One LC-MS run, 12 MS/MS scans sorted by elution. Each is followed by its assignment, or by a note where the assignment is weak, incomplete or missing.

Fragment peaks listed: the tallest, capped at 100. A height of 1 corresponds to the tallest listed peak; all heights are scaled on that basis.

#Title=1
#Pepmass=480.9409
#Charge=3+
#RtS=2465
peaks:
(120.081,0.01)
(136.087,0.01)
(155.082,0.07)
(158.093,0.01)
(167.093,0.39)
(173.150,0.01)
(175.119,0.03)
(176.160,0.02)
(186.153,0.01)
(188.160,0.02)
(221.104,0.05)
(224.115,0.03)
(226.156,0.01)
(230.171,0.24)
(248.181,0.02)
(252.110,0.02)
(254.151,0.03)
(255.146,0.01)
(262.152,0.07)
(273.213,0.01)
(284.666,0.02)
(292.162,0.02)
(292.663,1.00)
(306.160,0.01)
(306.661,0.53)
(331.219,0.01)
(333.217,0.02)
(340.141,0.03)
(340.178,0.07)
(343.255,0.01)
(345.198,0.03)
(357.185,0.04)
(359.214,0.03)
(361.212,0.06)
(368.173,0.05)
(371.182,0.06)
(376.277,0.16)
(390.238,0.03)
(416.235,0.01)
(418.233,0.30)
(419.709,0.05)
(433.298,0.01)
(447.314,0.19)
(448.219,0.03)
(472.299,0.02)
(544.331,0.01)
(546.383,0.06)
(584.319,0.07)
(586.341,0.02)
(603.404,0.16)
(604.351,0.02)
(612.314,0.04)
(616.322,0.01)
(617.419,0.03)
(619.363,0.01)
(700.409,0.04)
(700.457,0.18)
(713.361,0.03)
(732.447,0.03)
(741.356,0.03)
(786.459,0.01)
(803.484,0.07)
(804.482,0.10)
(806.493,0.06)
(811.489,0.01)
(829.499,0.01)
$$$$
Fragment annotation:
155.082 → internal PG
224.115 → internal GH[Carbamidomethyl]-CO
230.171 → whole tag
252.110 → internal GH[Carbamidomethyl]
254.151 → internal PGV
306.661 → b3 2+
333.217 → a1
361.212 → b1
371.182 → b4 2+
376.277 → y1
390.238 → a2
418.233 → b2
419.709 → b5 2+
447.314 → y2
448.219 → b6 2+
546.383 → y3
584.319 → a3
603.404 → y4
612.314 → b3
700.457 → y5
713.361 → a4
741.356 → b4
811.489 → y6-H2O
829.499 → y6
Proposed peptide: [TMT6plex]-MGH[Carbamidomethyl]EPGVAK[TMT6plex] (0.75)

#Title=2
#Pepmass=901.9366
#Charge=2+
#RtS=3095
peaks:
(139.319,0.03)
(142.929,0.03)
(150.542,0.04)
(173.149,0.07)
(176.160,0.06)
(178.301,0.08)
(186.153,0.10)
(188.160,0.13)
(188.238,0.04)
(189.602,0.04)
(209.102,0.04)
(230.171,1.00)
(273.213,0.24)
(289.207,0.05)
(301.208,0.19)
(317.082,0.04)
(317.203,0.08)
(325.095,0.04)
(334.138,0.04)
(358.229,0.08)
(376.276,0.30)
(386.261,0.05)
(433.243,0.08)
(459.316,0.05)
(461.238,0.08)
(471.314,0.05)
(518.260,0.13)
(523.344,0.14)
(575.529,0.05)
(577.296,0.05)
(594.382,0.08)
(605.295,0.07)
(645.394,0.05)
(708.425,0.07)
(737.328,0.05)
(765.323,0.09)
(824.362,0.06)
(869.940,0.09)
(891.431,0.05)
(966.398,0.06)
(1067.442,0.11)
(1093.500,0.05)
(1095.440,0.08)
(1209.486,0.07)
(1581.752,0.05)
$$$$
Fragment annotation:
230.171 → whole tag
273.213 → a1
301.208 → b1
376.276 → y1
433.243 → a2
461.238 → b2
518.260 → b3
523.344 → y2
577.296 → a4
594.382 → y3
605.295 → b4
708.425 → y4
737.328 → a5
765.323 → b5
966.398 → b7
1067.442 → a8
1095.440 → b8
1209.486 → b9
Proposed peptide: [TMT6plex]-AC[Carbamidomethyl]GSC[Carbamidomethyl]SNENAFK[TMT6plex] (0.99)
Modified residues: a TMT 6/10/11-plex tag on the N-terminus, carbamidomethylation on C2, carbamidomethylation on C5 and a TMT 6/10/11-plex tag on K12
Calculated monoisotopic mass: 1801.8493 Da
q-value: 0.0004

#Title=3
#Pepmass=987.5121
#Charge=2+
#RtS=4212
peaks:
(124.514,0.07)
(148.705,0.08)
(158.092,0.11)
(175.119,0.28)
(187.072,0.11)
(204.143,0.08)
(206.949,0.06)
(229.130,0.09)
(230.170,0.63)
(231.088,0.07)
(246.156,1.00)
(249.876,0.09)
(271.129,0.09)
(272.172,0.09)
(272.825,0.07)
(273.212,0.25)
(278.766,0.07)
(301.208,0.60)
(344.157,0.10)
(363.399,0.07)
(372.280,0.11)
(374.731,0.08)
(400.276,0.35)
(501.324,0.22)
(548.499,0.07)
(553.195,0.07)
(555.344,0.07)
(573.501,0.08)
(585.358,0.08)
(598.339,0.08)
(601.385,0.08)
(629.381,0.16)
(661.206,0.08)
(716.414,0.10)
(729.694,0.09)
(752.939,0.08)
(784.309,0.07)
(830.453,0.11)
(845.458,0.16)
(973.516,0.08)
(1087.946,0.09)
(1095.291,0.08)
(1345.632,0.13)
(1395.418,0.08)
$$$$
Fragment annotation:
158.092 → y1-NH3
175.119 → y1
187.072 → internal GE
229.130 → y2-NH3
230.170 → whole tag
246.156 → y2
273.212 → a1
301.208 → b1
344.157 → y3-NH3
372.280 → a2
400.276 → b2
501.324 → b3
601.385 → a4
629.381 → b4
716.414 → b5
845.458 → b6
973.516 → b7
1345.632 → y13
Proposed peptide: [TMT6plex]-AVTQSEQQGEAALADAR (0.99)
Modified residues: a TMT 6/10/11-plex tag on the N-terminus
Calculated monoisotopic mass: 1973.0017 Da
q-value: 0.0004

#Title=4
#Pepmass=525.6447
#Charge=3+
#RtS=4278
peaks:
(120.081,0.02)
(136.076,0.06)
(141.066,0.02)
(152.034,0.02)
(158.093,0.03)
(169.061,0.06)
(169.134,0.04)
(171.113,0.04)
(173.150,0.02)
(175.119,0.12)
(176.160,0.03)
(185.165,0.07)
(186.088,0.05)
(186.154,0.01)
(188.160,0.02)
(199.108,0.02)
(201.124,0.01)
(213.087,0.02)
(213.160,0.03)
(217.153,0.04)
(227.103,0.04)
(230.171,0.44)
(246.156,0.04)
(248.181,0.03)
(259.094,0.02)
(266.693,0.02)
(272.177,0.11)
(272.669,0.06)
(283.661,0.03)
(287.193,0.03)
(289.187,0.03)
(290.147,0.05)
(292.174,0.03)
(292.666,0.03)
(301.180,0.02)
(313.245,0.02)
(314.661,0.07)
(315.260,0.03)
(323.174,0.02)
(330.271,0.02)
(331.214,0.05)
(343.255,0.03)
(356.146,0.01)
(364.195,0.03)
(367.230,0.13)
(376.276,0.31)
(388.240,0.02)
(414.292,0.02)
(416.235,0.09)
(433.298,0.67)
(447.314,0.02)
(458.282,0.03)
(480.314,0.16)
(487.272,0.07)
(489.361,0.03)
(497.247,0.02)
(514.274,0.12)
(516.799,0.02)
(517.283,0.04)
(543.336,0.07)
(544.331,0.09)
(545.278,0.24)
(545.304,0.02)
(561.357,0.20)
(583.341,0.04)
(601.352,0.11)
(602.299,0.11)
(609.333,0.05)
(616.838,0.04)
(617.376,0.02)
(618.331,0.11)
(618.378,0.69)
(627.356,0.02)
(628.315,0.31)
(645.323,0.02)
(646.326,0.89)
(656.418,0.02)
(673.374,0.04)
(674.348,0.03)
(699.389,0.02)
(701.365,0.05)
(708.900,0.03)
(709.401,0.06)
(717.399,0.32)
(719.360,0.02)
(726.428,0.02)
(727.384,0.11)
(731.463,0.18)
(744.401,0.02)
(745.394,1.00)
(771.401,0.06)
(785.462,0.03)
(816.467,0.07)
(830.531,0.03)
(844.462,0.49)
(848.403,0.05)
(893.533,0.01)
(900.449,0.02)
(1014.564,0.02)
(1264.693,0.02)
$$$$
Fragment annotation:
158.093 → internal GQ-CO
171.113 → internal IG
185.165 → internal VI-CO
186.088 → internal GQ
201.124 → internal TV
213.160 → internal VI
217.153 → y2 2+
230.171 → whole tag
259.094 → internal EE
272.669 → y3-NH3 2+
287.193 → b1
301.180 → y4-NH3 2+
376.276 → y1
388.240 → a2
416.235 → b2
433.298 → y2
517.283 → a3
544.331 → y3-NH3
545.278 → b3
561.357 → y3
601.352 → y4-NH3
618.331 → a4
618.378 → y4
628.315 → b4-H2O
646.326 → b4
717.399 → a5
727.384 → b5-H2O
731.463 → y5
745.394 → b5
816.467 → a6
830.531 → y6
844.462 → b6
1014.564 → b8
Proposed peptide: [TMT6plex]-GEETVVIGQGK[TMT6plex] (0.99)
Modified residues: a TMT 6/10/11-plex tag on the N-terminus and a TMT 6/10/11-plex tag on K11
Calculated monoisotopic mass: 1573.9081 Da
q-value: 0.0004

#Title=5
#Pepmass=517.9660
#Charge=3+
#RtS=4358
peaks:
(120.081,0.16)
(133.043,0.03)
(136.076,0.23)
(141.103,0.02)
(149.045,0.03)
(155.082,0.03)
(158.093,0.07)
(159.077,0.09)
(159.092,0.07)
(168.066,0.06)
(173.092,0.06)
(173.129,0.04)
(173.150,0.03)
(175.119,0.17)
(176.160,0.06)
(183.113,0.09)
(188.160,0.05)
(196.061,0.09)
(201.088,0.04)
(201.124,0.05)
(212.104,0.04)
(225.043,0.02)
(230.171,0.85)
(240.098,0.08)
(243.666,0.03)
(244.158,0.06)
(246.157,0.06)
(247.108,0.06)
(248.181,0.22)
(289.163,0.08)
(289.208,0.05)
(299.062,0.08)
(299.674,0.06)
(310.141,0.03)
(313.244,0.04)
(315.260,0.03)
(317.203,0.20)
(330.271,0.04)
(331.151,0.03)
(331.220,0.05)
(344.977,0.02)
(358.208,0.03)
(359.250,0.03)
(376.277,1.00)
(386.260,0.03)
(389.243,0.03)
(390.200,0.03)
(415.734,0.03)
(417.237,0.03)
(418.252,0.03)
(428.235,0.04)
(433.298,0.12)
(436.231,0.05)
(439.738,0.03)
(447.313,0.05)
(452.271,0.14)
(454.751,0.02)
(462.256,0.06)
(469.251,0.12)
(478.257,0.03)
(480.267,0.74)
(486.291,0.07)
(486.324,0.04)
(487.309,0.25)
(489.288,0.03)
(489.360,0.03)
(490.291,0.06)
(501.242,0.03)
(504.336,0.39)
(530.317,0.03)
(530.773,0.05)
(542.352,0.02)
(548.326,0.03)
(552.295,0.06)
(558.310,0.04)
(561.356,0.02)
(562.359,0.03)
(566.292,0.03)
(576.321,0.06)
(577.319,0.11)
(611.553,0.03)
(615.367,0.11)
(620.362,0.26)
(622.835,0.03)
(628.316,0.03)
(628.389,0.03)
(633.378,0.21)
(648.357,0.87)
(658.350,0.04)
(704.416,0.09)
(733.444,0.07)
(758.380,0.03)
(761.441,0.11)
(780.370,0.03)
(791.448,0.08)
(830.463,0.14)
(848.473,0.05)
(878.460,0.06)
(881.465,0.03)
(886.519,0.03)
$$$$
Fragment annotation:
136.076 → imm(Y)
159.077 → internal SA
173.092 → internal AE-CO
173.129 → internal LS-CO
183.113 → internal LS-H2O
201.088 → internal AE
201.124 → internal LS
230.171 → whole tag
244.158 → y2-NH3 2+
289.208 → a1
317.203 → b1
359.250 → y1-NH3
376.277 → y1
452.271 → a2
462.256 → b2-H2O
480.267 → b2
486.324 → y2-H2O
487.309 → y2-NH3
504.336 → y2
577.319 → b3
615.367 → y3-H2O
620.362 → a4
633.378 → y3
648.357 → b4
704.416 → y4
733.444 → a5
761.441 → b5
791.448 → y5
830.463 → b6-H2O
848.473 → b6
886.519 → y6-H2O
Proposed peptide: [TMT6plex]-SYPALSAEQK[TMT6plex] (0.99)
Modified residues: a TMT 6/10/11-plex tag on the N-terminus and a TMT 6/10/11-plex tag on K10
Calculated monoisotopic mass: 1550.8710 Da
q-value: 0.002

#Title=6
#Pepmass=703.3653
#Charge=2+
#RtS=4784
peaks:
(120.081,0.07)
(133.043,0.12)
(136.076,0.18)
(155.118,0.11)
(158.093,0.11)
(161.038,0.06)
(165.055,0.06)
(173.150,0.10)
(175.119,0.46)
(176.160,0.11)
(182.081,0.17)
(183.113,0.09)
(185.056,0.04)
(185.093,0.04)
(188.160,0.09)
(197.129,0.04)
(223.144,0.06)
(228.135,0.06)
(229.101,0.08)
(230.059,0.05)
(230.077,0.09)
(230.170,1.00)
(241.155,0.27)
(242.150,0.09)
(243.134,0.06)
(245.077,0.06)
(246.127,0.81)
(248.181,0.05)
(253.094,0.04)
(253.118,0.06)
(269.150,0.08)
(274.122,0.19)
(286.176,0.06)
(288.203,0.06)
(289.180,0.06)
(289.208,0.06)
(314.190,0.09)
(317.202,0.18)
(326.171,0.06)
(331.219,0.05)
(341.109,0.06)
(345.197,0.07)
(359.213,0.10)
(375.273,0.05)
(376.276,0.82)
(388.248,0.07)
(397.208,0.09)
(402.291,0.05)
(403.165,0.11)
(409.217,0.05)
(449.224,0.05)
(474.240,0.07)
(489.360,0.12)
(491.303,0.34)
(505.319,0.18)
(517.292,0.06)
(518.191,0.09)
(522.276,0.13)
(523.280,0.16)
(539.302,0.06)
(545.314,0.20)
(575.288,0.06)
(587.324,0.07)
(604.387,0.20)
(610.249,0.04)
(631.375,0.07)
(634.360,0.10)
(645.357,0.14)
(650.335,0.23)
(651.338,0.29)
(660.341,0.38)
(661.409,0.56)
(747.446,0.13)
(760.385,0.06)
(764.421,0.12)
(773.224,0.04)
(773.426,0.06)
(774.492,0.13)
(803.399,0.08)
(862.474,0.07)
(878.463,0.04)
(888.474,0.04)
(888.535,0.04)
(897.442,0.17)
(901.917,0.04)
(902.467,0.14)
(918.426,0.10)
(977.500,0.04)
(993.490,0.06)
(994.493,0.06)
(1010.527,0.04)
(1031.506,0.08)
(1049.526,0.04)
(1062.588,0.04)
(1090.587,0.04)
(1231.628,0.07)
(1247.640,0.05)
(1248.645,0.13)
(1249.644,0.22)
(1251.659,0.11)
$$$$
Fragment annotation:
133.043 → a1
230.170 → whole tag
246.127 → a2
274.122 → b2
376.276 → y1
403.165 → b3
491.303 → y2
518.191 → b4
604.387 → y3
661.409 → y4
774.492 → y5
888.535 → y6
Proposed peptide: C[Carbamidomethyl]LEDNLGIDK[TMT6plex] (0.99)
Modified residues: carbamidomethylation on C1 and a TMT 6/10/11-plex tag on K10
Calculated monoisotopic mass: 1404.7122 Da
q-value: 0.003

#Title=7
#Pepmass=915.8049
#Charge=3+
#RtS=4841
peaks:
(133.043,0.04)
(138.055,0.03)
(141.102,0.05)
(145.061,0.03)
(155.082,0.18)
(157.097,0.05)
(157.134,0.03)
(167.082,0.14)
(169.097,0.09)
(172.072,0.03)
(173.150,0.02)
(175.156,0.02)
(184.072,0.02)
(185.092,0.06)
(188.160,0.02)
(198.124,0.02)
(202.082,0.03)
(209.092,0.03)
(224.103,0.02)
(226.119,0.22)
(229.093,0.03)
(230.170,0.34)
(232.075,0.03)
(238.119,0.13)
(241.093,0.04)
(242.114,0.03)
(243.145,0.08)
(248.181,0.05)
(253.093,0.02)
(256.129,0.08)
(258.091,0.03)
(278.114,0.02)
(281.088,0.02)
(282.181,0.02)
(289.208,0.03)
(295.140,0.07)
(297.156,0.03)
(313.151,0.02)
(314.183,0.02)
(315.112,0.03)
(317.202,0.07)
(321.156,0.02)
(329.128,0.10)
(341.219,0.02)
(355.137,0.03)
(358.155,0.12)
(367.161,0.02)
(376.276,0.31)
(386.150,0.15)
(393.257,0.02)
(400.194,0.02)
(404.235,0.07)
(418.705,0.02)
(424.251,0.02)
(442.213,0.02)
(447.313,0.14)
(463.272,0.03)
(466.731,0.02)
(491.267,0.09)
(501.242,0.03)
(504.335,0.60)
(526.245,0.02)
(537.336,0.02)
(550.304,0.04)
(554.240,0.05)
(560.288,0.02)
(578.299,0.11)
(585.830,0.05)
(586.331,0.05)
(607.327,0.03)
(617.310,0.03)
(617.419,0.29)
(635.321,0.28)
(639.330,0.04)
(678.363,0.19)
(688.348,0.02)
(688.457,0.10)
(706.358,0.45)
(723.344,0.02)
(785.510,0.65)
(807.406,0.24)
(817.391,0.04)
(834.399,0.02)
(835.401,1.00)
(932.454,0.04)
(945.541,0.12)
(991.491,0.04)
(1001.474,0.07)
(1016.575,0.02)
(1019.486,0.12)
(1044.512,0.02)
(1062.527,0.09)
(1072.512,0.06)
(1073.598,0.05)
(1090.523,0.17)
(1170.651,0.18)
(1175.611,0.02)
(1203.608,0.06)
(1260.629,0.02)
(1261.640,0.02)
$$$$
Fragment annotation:
133.043 → imm(C(cam))
141.102 → internal PA-CO
145.061 → internal SG
155.082 → internal PG
157.097 → internal PS-CO
167.082 → internal PS-H2O
169.097 → internal PA
172.072 → internal GGG
184.072 → internal GGS-H2O
185.092 → internal PS
202.082 → internal GGS
224.103 → internal GSP-H2O
226.119 → internal PGA
229.093 → internal GGGG
230.170 → whole tag
232.075 → internal AC[Carbamidomethyl]
238.119 → internal PSA-H2O
242.114 → internal GSP
256.129 → internal PSA
258.091 → internal C[Carbamidomethyl]P
282.181 → internal PAL
289.208 → a1
313.151 → internal SPGA
317.202 → b1
329.128 → internal AC[Carbamidomethyl]P
376.276 → y1
386.150 → internal PGAC[Carbamidomethyl]
393.257 → y6 2+
404.235 → b2
442.213 → internal C[Carbamidomethyl]PAL
447.313 → y2
463.272 → a3
491.267 → b3
504.335 → y3
550.304 → a4
554.240 → internal PGAC[Carbamidomethyl]PA
560.288 → b4-H2O
578.299 → b4
585.830 → y10 2+
586.331 → y10 2+ iso1
607.327 → a5
617.310 → b5-H2O
617.419 → y4
635.321 → b5
678.363 → a6
688.348 → b6-H2O
688.457 → y5
706.358 → b6
785.510 → y6
807.406 → a7
817.391 → b7-H2O
835.401 → b7
932.454 → b8
945.541 → y7
991.491 → a9
1001.474 → b9-H2O
1016.575 → y8
1019.486 → b9
1062.527 → a10
1072.512 → b10-H2O
1073.598 → y9
1090.523 → b10
1170.651 → y10
1175.611 → a11
1203.608 → b11
1260.629 → b12
1261.640 → b12 iso1
Proposed peptide: [TMT6plex]-SSSSGAEPSALGGGGGSPGAC[Carbamidomethyl]PALGAK[TMT6plex] (0.99)
Modified residues: a TMT 6/10/11-plex tag on the N-terminus, carbamidomethylation on C21 and a TMT 6/10/11-plex tag on K27
Calculated monoisotopic mass: 2744.3805 Da
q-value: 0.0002

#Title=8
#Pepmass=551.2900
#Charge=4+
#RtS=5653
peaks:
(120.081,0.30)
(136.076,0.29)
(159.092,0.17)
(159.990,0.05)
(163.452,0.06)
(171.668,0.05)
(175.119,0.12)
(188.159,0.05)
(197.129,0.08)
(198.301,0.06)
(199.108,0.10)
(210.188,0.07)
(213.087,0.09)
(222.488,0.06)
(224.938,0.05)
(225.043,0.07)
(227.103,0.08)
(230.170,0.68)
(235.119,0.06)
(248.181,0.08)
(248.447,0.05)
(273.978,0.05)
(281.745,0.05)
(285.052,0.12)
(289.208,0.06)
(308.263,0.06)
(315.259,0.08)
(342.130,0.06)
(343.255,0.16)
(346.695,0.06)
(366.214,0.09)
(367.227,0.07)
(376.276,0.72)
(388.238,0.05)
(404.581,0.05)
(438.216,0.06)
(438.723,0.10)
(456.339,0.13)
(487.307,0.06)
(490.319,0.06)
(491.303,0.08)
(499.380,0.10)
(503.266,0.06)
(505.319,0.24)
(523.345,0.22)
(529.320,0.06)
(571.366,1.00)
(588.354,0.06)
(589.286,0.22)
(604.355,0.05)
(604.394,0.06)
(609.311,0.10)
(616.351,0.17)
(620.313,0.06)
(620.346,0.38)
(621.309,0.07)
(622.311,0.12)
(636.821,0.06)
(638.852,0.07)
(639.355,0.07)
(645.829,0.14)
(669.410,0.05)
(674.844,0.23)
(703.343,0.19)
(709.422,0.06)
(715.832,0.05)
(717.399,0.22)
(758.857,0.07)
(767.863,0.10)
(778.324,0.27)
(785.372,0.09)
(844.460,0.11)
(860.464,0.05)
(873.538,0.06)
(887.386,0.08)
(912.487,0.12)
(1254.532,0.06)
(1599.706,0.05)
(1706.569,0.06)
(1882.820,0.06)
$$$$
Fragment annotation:
230.170 → whole tag
315.259 → a1
342.130 → internal DPE
343.255 → b1
376.276 → y1
456.339 → b2
487.307 → y2-H2O
505.319 → y2
571.366 → b3
589.286 → y8 2+
620.346 → y3
636.821 → y9-H2O 2+
645.829 → y9 2+
703.343 → y10 2+
717.399 → y4
758.857 → y11-H2O 2+
767.863 → y11 2+
912.487 → b6
Proposed peptide: [TMT6plex]-LLDPEDISVDHPDEK[TMT6plex] + a sodium ion in place of a proton (+21.982 Da) (site open) (0.90)

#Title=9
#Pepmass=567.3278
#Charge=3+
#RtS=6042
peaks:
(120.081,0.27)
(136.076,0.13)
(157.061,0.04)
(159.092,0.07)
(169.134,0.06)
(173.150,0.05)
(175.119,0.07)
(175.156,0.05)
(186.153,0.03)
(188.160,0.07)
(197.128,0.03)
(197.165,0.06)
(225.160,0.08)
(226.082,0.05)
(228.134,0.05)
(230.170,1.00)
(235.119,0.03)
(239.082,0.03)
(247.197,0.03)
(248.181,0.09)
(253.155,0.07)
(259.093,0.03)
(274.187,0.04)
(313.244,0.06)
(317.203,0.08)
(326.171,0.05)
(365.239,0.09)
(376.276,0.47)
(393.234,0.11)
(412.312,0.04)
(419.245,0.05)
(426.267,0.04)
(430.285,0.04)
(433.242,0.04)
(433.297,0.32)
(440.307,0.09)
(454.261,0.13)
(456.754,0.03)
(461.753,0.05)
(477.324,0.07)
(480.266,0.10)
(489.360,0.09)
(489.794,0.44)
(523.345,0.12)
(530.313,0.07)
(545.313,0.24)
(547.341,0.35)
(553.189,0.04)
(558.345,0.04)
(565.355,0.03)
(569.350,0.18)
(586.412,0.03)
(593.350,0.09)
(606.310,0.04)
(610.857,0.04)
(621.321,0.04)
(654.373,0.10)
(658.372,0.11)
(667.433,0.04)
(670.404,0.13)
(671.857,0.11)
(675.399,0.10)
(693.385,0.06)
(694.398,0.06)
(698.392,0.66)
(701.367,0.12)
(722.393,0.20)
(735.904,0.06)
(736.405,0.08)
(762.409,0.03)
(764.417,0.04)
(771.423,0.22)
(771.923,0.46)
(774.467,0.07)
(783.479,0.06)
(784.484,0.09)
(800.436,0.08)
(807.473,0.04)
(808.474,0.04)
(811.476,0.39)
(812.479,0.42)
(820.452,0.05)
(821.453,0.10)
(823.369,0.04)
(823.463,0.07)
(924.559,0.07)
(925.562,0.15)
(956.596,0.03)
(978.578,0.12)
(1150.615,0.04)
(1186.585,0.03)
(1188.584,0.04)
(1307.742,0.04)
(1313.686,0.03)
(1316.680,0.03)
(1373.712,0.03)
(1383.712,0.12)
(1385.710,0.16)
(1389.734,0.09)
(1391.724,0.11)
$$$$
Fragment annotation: none
Proposed peptide: unidentified

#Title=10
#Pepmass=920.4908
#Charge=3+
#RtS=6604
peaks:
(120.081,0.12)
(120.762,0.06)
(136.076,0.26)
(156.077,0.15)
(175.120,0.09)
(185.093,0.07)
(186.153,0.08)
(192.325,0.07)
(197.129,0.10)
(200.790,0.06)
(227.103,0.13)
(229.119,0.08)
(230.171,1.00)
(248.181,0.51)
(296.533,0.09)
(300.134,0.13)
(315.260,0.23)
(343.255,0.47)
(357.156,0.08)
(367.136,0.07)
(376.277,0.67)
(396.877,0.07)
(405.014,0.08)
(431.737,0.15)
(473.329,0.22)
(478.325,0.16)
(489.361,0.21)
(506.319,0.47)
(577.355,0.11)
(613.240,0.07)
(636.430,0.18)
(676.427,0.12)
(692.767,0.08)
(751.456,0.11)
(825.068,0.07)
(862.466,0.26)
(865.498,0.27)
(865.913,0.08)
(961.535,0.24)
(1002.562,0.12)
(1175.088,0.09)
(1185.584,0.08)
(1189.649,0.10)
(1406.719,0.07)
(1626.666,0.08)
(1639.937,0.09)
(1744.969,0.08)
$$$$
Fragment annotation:
120.081 → imm(F)
136.076 → imm(Y)
227.103 → internal PE
229.119 → internal VE
230.171 → whole tag
300.134 → internal P[Oxidation]W
315.260 → a1
343.255 → b1
357.156 → internal P[Oxidation]WG
367.136 → internal HND
376.277 → y1
478.325 → a2
489.361 → y2
506.319 → b2
636.430 → y3
751.456 → y4
862.466 → b5
865.498 → y5
961.535 → b6
1002.562 → y6
1189.649 → b8
Proposed peptide: [TMT6plex]-LYP[Oxidation]WGVVEVENPEHNDFLK[TMT6plex] (0.40); alternatively [TMT6plex]-LYPW[Oxidation]GVVEVENPEHNDFLK[TMT6plex] (0.35)

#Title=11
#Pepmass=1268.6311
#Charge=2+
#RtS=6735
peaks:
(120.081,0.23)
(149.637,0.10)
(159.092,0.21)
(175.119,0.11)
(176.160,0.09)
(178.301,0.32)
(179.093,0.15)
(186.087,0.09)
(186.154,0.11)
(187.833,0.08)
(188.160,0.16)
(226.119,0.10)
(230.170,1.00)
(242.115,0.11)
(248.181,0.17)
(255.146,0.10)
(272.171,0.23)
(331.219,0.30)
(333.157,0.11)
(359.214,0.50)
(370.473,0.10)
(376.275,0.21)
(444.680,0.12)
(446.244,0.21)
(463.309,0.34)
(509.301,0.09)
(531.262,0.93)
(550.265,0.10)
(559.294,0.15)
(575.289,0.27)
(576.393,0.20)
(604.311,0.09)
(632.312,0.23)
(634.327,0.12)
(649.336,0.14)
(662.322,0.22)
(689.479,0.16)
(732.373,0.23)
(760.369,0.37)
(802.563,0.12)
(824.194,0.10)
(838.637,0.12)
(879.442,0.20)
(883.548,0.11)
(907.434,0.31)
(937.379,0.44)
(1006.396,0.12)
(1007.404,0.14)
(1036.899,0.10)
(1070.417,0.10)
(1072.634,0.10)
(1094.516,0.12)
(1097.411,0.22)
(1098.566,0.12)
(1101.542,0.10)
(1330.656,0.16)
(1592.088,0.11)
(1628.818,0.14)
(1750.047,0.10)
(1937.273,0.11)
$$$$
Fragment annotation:
120.081 → imm(F)
159.092 → imm(W)
175.119 → y1
226.119 → internal GPA
230.170 → whole tag
242.115 → internal SGP
255.146 → y2-NH3
272.171 → y2
331.219 → a1
359.214 → b1
531.262 → b3
604.311 → a4
632.312 → b4
732.373 → a5
760.369 → b5
879.442 → y16-H2O 2+
907.434 → b6
1098.566 → y10
1628.818 → y15
Proposed peptide: [TMT6plex]-EGDTQFWLSSGPALSGSWQPR selected as M+1 (0.90)
Modified residues: a TMT 6/10/11-plex tag on the N-terminus
Calculated monoisotopic mass: 2534.2393 Da
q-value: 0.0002

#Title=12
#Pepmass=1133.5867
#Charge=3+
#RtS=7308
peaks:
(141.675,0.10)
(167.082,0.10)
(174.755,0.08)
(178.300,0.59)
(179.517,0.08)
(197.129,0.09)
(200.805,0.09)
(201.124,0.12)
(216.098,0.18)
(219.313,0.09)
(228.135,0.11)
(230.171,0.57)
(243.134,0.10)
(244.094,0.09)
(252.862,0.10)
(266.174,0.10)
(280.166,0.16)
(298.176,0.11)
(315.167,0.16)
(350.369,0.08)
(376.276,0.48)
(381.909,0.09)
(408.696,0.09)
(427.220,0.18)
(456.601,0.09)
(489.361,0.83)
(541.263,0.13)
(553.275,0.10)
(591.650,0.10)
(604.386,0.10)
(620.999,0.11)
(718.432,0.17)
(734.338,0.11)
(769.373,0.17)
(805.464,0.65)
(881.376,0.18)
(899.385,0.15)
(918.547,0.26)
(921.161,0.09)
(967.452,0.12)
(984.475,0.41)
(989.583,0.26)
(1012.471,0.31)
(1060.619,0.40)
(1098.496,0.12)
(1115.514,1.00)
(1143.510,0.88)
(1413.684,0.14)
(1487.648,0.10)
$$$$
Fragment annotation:
201.124 → internal SL
216.098 → internal SQ
228.135 → internal NL
230.171 → whole tag
243.134 → internal LE
244.094 → internal EN
280.166 → internal PSL-H2O
298.176 → internal PSL
315.167 → internal SQV
376.276 → y1
427.220 → internal PSLE
489.361 → y2
541.263 → internal PSLEN
604.386 → y3
718.432 → y4
805.464 → y5
881.376 → b9-H2O
899.385 → b9
918.547 → y6
984.475 → a10
989.583 → y7
1012.471 → b10
1060.619 → y8
1115.514 → a11
1143.510 → b11
Proposed peptide: RSYSSSSGSLMPSLENLDLSQVAAISNDLK[TMT6plex] (0.90)
Modified residues: a TMT 6/10/11-plex tag on K30
Calculated monoisotopic mass: 3397.7238 Da
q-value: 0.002

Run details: Sample origin: Mus musculus. Sample details: material: spinal cord, Triton X-100 insoluble fraction; extract: 0.5% Triton X-100 insoluble fraction. Enzymatic digestion was performed using trypsin. MS/MS acquired on Orbitrap Fusion Lumos.